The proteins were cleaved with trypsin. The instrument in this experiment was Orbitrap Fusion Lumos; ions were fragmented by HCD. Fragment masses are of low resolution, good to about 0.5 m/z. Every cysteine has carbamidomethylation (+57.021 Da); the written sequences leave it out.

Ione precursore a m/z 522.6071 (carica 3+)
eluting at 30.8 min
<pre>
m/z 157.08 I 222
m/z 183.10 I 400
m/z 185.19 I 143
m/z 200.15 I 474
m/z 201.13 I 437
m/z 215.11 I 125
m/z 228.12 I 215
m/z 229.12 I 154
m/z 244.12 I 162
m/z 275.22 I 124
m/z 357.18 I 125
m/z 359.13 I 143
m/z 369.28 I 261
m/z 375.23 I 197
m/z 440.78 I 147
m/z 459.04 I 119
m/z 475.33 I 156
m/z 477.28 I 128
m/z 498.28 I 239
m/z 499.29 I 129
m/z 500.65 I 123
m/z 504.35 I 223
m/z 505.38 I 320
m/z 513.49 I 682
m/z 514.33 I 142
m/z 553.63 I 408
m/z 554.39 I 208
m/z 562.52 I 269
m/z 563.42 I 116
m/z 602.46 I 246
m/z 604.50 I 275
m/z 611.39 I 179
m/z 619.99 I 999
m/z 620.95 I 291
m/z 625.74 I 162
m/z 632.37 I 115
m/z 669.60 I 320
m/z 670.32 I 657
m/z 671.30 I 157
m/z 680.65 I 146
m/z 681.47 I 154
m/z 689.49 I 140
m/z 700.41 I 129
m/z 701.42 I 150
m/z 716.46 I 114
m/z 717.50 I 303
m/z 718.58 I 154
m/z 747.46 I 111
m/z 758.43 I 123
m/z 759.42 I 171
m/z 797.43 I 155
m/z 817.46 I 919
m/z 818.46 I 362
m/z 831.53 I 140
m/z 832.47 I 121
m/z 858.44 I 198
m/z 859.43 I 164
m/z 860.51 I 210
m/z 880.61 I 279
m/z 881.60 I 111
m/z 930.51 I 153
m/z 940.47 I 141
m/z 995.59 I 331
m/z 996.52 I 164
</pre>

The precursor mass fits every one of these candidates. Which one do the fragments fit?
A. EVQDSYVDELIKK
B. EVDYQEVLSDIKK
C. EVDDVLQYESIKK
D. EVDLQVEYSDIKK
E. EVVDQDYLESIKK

E, that is, EVVDQDYLESIKK. The number of matched b and y ions is 6 for A, 5 for B, 11 for C, 5 for D and 13 for E.

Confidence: secure
Annotation: y10^2 (619.99) | y8 (995.59) | y11^2 (669.60) | y6 (717.50) | y7 (880.61) | y5 (604.50) | y9^2 (562.52) | y8^2 (498.28) | y8 iso1 (996.52) | y4 (475.33) | y6 iso1 (718.58) | y2 (275.22) | y7 iso1 (881.60)